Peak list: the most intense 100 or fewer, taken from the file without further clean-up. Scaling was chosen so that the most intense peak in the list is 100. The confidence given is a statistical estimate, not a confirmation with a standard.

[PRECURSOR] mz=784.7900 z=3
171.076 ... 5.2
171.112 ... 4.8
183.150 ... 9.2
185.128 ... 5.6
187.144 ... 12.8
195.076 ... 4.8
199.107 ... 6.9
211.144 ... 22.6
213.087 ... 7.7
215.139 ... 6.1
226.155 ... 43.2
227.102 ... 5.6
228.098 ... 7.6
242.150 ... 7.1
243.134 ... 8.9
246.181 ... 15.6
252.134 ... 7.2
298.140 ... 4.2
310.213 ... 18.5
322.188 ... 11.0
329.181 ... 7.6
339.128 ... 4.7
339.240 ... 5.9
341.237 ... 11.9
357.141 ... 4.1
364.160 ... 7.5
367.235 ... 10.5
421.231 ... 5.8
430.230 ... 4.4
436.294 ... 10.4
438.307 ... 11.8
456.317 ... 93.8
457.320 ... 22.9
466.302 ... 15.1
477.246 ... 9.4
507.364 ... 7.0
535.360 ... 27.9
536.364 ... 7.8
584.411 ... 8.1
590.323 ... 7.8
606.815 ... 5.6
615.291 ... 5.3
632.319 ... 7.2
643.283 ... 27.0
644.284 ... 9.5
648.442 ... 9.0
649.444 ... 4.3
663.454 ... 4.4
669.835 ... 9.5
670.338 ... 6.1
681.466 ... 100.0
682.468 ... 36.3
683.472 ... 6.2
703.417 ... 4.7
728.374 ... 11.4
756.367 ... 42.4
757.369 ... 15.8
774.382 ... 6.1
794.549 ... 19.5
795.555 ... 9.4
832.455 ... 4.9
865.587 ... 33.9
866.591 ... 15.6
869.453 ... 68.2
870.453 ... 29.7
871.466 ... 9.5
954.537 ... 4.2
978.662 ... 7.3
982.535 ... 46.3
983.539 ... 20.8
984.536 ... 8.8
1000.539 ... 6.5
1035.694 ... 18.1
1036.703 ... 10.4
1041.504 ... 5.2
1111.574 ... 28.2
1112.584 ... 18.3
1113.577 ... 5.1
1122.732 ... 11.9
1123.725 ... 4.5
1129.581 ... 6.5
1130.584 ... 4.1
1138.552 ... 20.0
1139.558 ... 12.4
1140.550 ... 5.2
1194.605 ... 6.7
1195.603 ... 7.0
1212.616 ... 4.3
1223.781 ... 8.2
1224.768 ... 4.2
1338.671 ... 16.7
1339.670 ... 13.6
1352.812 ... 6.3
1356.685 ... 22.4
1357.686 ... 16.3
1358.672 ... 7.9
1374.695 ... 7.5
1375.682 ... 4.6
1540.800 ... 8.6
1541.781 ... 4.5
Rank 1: EPAPEHIIIETSGLALPKPLVK (prob. 99%)
Share of listed intensity explained: 78% | Backbone bonds with an ion: 14 of 21 | Precursor neutral mass: 2351.348 Da | Residues the ladder does not order: E1-P2, P4-I7, P19-L20, V21-K22
Peak annotations: y6 at 681.47, y4 at 456.32, b8-H2O at 869.45, b9-H2O at 982.54, PK internal at 226.16, b7-H2O at 756.37, y6 iso1 at 682.47, y8 at 865.59, b8-H2O iso1 at 870.45, b10-H2O at 1111.57, PKPLV internal at 535.36, b6-H2O at 643.28, y4 iso1 at 457.32, LP internal at 211.14, b13-H2O at 1356.69, b9-H2O iso1 at 983.54, y7 at 794.55, PLV internal at 310.21, b10-H2O iso1 at 1112.58, y10 at 1035.69, b13-H2O iso1 at 1357.69, b7-H2O iso1 at 757.37, y8 iso1 at 866.59, y2 at 246.18, y11 at 1122.73, y6²⁺ at 341.24, y4-H2O at 438.31, y10 iso1 at 1036.70, LPKP internal at 436.29, b6-H2O iso1 at 644.28, PEHI internal at 477.25, y7 iso1 at 795.56, LP-CO internal at 183.15, IE internal at 243.13, b9-H2O iso2 at 984.54, b15-H2O at 1540.80, y12 at 1223.78, y5 at 584.41, PKPLV internal iso1 at 536.36, SGLA internal at 329.18, b13 at 1374.70, PEH internal at 364.16, y9 at 978.66, GLA internal at 242.15, a2 at 199.11, b10 at 1129.58, b9 at 1000.54, y13 at 1352.81, y6 iso2 at 683.47, IE-CO internal at 215.14, b7 at 774.38, LPK internal at 339.24, b11-H2O²⁺ at 606.82, LA internal at 185.13, b2 at 227.10, GL internal at 171.11, PEHIII internal at 703.42, b11-H2O at 1212.62, b3 at 298.14, b10 iso1 at 1130.58

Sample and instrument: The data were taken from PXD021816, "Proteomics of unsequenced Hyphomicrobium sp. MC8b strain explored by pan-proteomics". The sample derives from Hyphomicrobium sp. MC8b. Conditions of this sample: strain: MC8b; material: cells; medium: mineral minimal medium; time: exponential phase; genome: PRJEB40967. For digestion, trypsin was used. The mass spectrometer used for acquisition was Q Exactive HF.